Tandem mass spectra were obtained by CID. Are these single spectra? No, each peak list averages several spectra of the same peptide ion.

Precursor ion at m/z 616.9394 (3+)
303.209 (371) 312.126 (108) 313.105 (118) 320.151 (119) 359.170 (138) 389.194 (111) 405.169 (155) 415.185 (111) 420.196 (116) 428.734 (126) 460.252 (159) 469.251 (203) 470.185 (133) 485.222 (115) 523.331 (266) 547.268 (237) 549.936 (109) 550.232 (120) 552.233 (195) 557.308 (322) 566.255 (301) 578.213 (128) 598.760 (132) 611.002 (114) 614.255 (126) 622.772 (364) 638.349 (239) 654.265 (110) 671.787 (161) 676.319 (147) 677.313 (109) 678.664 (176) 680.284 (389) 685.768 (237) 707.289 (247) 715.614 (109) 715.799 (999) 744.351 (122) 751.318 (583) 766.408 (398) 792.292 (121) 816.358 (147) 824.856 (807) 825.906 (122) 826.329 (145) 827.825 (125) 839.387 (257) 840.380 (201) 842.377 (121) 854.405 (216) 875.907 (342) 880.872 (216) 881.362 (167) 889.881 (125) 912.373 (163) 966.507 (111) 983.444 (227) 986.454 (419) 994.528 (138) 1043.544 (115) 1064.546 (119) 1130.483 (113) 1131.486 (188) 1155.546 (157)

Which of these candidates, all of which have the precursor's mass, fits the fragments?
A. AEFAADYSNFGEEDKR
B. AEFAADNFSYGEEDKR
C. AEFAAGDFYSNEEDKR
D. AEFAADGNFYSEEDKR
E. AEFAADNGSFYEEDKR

Candidate E: AEFAADNGSFYEEDKR. Per candidate, the matched b and y ions number 8 for A, 10 for B, 7 for C, 8 for D and 12 for E.

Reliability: 99%
Matched peaks: 715.799 [y12 2+] | 824.856 [y14 2+] | 751.318 [y13 2+] | 986.454 [y7] | 680.284 [y11 2+] | 303.209 [y2] | 622.772 [y10 2+] | 839.387 [y6] | 707.289 [y12-NH3 2+] | 547.268 [y4] | 880.872 [y15-NH3 2+] | 840.380 [y6 M+1] | 881.362 [y15-NH3 2+ M+1] | 671.787 [y11-NH3 2+] | 405.169 [int FAAD] | 676.319 [y5] | 816.358 [y14-NH3 2+] | 614.255 [y10-NH3 2+] | 550.232 [y14 3+] | 320.151 [a3] | 420.196 [y6 2+] | 485.222 [y7-NH3 2+] | 1130.483 [y9] | 677.313 [y5 M+1]